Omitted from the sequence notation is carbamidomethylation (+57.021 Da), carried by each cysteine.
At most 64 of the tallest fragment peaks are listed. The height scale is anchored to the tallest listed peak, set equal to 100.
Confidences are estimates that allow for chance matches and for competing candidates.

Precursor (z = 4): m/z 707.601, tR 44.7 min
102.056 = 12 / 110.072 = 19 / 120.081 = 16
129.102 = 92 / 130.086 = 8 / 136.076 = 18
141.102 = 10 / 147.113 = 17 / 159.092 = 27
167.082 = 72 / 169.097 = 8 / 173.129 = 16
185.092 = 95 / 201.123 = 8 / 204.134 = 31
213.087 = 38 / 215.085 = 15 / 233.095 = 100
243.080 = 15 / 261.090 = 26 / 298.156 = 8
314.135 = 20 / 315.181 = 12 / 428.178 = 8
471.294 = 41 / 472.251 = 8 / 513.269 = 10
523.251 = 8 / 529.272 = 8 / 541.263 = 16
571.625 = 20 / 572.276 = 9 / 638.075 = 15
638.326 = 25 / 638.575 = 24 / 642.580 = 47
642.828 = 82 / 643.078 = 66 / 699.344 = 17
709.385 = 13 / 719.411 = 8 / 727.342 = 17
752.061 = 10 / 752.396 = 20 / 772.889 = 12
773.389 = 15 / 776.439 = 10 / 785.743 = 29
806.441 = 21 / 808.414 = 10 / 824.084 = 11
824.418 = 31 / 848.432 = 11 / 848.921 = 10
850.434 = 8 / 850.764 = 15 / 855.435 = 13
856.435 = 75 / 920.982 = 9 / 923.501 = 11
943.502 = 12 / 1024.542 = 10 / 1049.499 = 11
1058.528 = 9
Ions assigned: 102.06 a1, 110.07 immonium H, 120.08 immonium F, 129.10 y1-H2O, 130.09 y1-NH3, 147.11 y1, 159.09 immonium W, 204.13 y2, 233.10 a2, 243.08 b2-H2O, 261.09 b2, 314.14 int. PDT, 428.18 int. PDTGG, 471.29 y5, 472.25 y9^2+, 529.27 y10^2+, 541.26 int. PDTGGL, 571.63 y17^3+, 642.58 y25^4+, 642.83 y25^4+ 13C, 643.08 y25^4+ 13C2, 719.41 y7, 752.06 y22^3+, 752.40 y22^3+ 13C, 772.89 y15^2+, 773.39 y15^2+ 13C, 785.74 y23^3+, 806.44 y8, 808.41 y16^2+, 824.08 y24^3+, 824.42 y24^3+ 13C, 856.44 y25^3+, 920.98 y18^2+, 943.50 y9
Suggested sequence: EMPDTGGLWKPASSAEINHSFTPGLGK
Est. probability: 99%
PTMs: none
Formula: C125H191N33O40S
Theoretical neutral mass: 2826.3647 Da

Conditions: The sample under study is from Homo sapiens. Recorded for this sample: strain: HEK293T; medium: DMEM with 10% fetal calf serum and 2 mM glutamine; method: Q Exactive, HCD, label-free. The peptides come from proteins digested with trypsin. Fragmentation = HCD.